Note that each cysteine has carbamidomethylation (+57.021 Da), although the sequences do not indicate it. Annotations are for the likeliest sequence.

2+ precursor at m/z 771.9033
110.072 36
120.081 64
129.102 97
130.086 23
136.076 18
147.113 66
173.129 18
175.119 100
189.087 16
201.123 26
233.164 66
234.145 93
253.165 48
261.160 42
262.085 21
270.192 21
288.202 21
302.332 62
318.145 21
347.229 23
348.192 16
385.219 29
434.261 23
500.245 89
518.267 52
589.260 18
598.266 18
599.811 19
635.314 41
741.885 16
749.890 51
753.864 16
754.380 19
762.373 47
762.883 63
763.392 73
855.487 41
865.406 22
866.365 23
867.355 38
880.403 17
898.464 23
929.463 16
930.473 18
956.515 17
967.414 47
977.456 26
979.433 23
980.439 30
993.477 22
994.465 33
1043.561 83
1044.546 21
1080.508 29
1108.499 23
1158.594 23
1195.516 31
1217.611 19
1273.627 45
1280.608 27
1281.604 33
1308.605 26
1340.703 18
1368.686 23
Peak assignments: 175.119 is y1 +R | 855.487 is y7 | 1043.561 is y9 +ST | 1158.594 is y10 +D | 1273.627 is y11 +D | 270.192 is b2 +LR | 385.219 is b3 +D | 500.245 is b4 +D | 898.464 is b8 | 518.267 is b9^2+ +H | 635.314 is b11^2+ +YA | 1368.686 is b12 +V | 253.165 is b2-NH3 | 1340.703 is a12 | 763.392 is prec-NH3^2+ | 110.072 is H immonium | 136.076 is Y immonium
First choice: LRDDSTPLHYAVR
Certainty: very high, 99%
Molecular formula: C67H107N21O21 | Intensity explained: 34% | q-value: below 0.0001 | Order not fixed by the main ion series: L1-R2, S5-T6, P7-L8, Y10-A11

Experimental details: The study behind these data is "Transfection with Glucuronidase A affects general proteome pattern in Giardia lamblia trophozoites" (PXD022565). The sample was prepared from Giardia duodenalis assemblage B. Cleavage enzyme: trypsin. Instrument used: Q Exactive HF. Fragmentation used: HCD.